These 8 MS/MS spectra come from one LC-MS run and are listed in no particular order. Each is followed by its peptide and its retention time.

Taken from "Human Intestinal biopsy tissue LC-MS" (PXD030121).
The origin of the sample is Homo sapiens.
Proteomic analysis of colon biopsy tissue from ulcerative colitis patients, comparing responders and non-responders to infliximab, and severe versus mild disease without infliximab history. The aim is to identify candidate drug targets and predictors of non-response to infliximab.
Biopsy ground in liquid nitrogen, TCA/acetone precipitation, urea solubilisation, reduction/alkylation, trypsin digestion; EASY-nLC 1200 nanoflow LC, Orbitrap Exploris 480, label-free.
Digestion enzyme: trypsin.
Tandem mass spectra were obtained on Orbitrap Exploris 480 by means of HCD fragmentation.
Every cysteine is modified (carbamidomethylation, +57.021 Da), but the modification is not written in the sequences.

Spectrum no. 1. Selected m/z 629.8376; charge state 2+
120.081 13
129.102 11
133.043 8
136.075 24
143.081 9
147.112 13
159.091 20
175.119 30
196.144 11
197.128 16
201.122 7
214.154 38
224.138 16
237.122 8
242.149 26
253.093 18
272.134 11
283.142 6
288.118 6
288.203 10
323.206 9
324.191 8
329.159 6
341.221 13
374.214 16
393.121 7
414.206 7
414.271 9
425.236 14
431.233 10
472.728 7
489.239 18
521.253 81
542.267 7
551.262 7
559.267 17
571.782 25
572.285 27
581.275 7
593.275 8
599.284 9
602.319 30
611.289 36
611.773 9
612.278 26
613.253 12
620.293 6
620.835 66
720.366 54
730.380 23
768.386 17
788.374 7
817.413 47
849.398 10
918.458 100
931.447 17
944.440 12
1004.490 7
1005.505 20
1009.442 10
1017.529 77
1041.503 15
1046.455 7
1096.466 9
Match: QLVTSQIDAQR
Confidence: firm
Peaks accounted for:
175.119	y1
201.122	int VT
214.154	a2
224.138	b2-H2O
242.149	b2
323.206	b3-H2O
324.191	b3-NH3
341.221	b3
374.214	y3
425.236	b4-NH3
489.239	y4
602.319	y5
620.835	parent-H2O++
730.380	y6
817.413	y7
918.458	y8
1017.529	y9
Recorded at 23.0 min

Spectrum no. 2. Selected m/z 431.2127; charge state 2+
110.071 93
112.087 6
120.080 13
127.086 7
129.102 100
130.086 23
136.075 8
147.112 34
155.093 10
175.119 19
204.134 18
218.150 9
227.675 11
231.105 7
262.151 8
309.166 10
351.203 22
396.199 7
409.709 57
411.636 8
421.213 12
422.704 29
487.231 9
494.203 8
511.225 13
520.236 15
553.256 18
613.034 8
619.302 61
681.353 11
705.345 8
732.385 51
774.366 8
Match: (carb)-HKSDFGK
Confidence: good
Peaks accounted for:
110.071	imm(H)
120.080	imm(F)
129.102	y1-H2O
130.086	y1-NH3
147.112	y1
204.134	y2
309.166	b2
351.203	y3
396.199	b3
422.704	parent-NH3++
494.203	b4-NH3
511.225	b4
553.256	y5
681.353	y6
Recorded at 5.2 min

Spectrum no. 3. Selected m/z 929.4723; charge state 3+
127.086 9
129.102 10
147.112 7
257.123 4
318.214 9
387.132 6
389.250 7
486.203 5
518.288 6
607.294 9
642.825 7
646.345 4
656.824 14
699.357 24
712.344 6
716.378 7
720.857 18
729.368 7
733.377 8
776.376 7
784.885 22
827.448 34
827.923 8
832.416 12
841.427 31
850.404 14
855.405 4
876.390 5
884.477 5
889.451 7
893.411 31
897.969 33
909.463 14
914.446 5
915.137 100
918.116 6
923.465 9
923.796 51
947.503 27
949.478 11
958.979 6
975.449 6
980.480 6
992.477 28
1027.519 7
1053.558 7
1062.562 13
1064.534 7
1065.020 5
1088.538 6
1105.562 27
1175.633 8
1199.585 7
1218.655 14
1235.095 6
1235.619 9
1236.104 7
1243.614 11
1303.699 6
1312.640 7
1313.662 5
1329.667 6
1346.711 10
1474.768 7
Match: RPACTLKPECVQQLLVCSQEAK(carb)K
Confidence: good
Peaks accounted for:
129.102	y1-H2O
147.112	y1
257.123	int QQ
318.214	y2
387.132	int PEC
389.250	y3
486.203	int PECV
518.288	y4
607.294	b10++
646.345	y5
656.824	b11++
699.357	b6
712.344	b12-NH3++
720.857	b12++
729.368	y12-NH3++
733.377	y6
776.376	b13-NH3++
784.885	b13++
827.448	b7
832.416	b14-H2O++
841.427	b14++
876.390	y7-NH3
889.451	b15-NH3++
893.411	y7
897.969	b15++
923.465	parent-H2O+++
923.796	parent-NH3+++
947.503	b16++
975.449	y8-NH3
980.480	y16++
992.477	y8
1027.519	b17++
1053.558	b9
1088.538	y9-NH3
1105.562	y9
1199.585	b20++
1218.655	y10
1235.095	b21++
1312.640	b11
1329.667	y11-NH3
1346.711	y11
1474.768	y12
Recorded at 48.9 min

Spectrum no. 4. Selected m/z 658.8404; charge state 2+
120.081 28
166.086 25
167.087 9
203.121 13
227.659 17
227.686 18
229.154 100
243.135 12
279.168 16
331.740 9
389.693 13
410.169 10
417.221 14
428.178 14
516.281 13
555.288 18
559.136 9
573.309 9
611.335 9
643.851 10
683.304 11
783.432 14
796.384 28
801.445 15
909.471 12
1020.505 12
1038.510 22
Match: PNSEPASLLELF
Confidence: firm
Peaks accounted for:
120.081	imm(F)
166.086	y1
279.168	y2
410.169	b4-H2O
428.178	b4
683.304	b7
796.384	b8
909.471	b9
1020.505	b10-H2O
1038.510	b10
Recorded at 86.7 min

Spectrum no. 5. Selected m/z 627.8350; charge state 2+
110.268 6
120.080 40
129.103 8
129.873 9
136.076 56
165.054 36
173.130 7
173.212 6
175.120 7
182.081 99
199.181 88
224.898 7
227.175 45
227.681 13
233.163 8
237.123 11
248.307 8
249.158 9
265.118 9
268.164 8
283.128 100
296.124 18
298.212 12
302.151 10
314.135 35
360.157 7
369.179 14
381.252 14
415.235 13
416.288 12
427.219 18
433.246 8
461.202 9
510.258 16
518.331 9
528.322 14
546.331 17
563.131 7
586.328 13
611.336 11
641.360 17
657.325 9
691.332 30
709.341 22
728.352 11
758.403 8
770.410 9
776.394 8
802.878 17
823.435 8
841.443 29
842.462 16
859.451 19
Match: LIATFPDTLTY
Confidence: firm
Peaks accounted for:
120.080	imm(F)
136.076	imm(Y)
182.081	y1
199.181	a2
227.175	b2
265.118	y2-H2O
283.128	y2
296.124	int PDT-H2O
298.212	b3
314.135	int PDT
360.157	int FPD
381.252	b4-H2O
427.219	int PDTL
433.246	int IATF
461.202	int TFPD
518.331	a5
528.322	b5-H2O
546.331	b5
691.332	y6-H2O
709.341	y6
758.403	b7
841.443	b8-H2O
859.451	b8
Recorded at 79.5 min

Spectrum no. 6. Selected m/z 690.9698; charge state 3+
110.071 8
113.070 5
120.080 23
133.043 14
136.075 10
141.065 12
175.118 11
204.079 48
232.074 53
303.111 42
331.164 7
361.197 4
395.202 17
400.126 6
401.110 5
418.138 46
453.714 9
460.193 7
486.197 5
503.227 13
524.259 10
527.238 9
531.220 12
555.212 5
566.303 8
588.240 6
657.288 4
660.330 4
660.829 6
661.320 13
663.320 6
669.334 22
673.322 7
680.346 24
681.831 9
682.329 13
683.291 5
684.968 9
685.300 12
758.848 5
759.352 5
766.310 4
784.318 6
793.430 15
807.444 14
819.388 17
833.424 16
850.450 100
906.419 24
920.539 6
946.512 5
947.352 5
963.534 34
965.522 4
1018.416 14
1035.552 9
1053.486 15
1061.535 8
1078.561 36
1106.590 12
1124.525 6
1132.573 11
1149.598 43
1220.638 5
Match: TSDNHGATYAFSGTHYWR
Confidence: firm
Peaks accounted for:
110.071	imm(H)
120.080	imm(F)
136.075	imm(Y)
175.118	y1
331.164	y4++
361.197	y2
453.714	y7++
524.259	y3
555.212	b5
657.288	y17+++
661.320	y4
684.968	parent-H2O+++
685.300	parent-NH3+++
758.848	y13++
759.352	y13++ 13C
766.310	b8-H2O
784.318	b8
819.388	y6
906.419	y7
1018.416	b10
1053.486	y8
1124.525	y9
Recorded at 30.6 min

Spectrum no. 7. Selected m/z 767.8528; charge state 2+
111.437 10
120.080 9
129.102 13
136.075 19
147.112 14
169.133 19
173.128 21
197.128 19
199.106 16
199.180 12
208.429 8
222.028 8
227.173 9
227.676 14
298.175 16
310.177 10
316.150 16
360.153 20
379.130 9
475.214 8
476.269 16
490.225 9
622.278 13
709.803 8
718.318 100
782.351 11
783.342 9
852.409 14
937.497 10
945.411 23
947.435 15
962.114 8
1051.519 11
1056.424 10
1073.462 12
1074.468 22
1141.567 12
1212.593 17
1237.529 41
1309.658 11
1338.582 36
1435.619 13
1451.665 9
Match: VPTYQ(deam)YNMNFEK
Confidence: good
Peaks accounted for:
120.080	imm(F)
129.102	y1-H2O
136.075	imm(Y)
147.112	y1
169.133	a2
197.128	b2
199.106	int PT
298.175	b3
709.803	y11-NH3++
718.318	y11++
782.351	y6
945.411	y7
1074.468	y8
1237.529	y9
1338.582	y10
1435.619	y11
Recorded at 41.4 min

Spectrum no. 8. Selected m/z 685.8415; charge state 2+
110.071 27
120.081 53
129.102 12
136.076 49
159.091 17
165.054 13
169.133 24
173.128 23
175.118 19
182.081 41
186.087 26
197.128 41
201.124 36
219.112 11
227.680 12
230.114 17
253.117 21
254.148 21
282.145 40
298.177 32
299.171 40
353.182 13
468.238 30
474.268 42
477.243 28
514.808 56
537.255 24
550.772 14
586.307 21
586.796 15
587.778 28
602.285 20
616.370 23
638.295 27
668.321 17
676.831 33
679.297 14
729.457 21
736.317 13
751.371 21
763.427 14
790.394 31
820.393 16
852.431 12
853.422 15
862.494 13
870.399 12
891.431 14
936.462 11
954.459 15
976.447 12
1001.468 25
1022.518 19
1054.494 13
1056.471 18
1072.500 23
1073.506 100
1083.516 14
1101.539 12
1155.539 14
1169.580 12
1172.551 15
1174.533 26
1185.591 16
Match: QGLASYLHTFAY
Confidence: firm
Peaks accounted for:
110.071	imm(H)
120.081	imm(F)
136.076	imm(Y)
182.081	y1
186.087	b2
219.112	int FA
253.117	y2
282.145	b3-NH3
299.171	b3
353.182	b4-NH3
477.243	b9-H2O++
550.772	b10-H2O++
586.796	b11-NH3++
602.285	b6-H2O
638.295	y5
676.831	parent-H2O++
751.371	y6
852.431	b8-H2O
853.422	b8-NH3
954.459	b9-NH3
1001.468	y8
1054.494	y9-H2O
1072.500	y9
1101.539	b10-NH3
1185.591	y10
Recorded at 74.1 min